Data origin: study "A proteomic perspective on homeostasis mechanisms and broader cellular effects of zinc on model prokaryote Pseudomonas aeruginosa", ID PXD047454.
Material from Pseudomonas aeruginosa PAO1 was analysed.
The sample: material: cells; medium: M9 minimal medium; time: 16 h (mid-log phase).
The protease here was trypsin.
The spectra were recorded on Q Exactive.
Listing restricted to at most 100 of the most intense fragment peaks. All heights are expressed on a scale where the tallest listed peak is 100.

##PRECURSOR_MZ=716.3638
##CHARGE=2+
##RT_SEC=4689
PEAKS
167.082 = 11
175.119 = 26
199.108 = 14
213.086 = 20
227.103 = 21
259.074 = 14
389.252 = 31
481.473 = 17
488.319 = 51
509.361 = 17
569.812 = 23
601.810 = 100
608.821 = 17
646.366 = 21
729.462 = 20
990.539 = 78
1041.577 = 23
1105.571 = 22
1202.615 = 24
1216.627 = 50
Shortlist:
#1 ASAPDGGM[Oxidation]QIVTIR [99%]
Formula: C59H102N18O21S | Calculated mass: 1430.7188 Da | Matched intensity: 66% | Cleavages seen: 7 of 13 | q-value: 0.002 | Protein's organism: Pseudomonas aeruginosa | Specificity: one end was not made by the enzyme
Identified fragments: 175.119: y1; 213.086: internal-PD; 389.252: y3; 488.319: y4; 569.812: y11-CH4SO(2+); 601.810: y11(2+); 729.462: y6; 990.539: y9; 1105.571: y10; 1202.615: y11